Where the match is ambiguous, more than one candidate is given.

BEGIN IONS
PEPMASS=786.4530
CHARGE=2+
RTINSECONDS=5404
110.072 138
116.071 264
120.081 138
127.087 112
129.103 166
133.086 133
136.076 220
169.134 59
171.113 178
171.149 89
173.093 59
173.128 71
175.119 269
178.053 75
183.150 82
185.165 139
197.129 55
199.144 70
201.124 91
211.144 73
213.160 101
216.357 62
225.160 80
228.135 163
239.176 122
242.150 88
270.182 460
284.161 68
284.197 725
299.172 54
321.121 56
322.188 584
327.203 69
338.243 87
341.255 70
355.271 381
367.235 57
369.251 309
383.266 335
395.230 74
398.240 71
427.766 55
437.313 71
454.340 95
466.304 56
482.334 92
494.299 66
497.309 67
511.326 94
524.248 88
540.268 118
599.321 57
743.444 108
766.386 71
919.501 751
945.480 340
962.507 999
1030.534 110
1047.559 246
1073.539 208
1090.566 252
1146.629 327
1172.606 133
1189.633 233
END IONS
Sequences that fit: {"IGLVVQPVAK[Carbamyl]SDFR": "probable, 90%"}
Share of listed intensity explained: 60%; Cleavages seen: 9 of 13; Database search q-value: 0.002; Precursor neutral mass: 1570.891 Da
Fragment assignments:
| m/z | ion |
|---|---|
| 120.081 | immonium F |
| 169.134 | int(PV-CO) |
| 171.113 | b2+ |
| 171.149 | int(VV-CO) |
| 175.119 | y1+ |
| 185.165 | int(LV-CO) |
| 197.129 | int(PV) |
| 199.144 | int(VV) |
| 213.160 | int(LV) |
| 228.135 | int(VQ) |
| 270.182 | int(GLV) |
| 284.197 | b3+ |
| 322.188 | y2+ |
| 327.203 | int(VVQ) |
| 355.271 | a4+ |
| 369.251 | int(GLVV) |
| 383.266 | b4+ |
| 454.340 | a5+ |
| 482.334 | b5+ |
| 524.248 | y4+ |
| 766.386 | y6+ |
| 945.480 | y8-NH3+ |
| 962.507 | y8+ |
| 1073.539 | y9-NH3+ |
| 1090.566 | y9+ |
| 1172.606 | y10-NH3+ |
| 1189.633 | y10+ |

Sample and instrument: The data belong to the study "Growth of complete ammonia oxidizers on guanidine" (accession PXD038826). Material from Candidatus Nitrospira inopinata was analysed. Enzyme used for proteolysis: trypsin. Fragment spectra were generated by HCD and measured on Q Exactive HF.